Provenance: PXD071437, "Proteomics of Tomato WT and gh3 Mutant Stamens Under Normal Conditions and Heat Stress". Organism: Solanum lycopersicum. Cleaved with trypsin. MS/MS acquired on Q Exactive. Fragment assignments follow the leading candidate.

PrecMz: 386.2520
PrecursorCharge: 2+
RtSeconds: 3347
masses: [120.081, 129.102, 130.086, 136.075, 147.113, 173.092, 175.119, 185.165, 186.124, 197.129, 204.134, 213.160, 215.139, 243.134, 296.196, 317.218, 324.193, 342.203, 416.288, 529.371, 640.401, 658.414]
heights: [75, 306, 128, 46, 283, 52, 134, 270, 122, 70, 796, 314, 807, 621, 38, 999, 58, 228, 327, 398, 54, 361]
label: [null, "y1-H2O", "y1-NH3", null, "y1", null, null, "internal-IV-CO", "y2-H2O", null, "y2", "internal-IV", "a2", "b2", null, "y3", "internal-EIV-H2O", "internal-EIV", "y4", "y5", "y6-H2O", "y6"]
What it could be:
* IEIVLGK	0.98
Molecular formula: C36H66N8O10; Calculated mass: 770.4902 Da; Share of listed intensity explained: 94%; Residues whose order the peaks leave open: none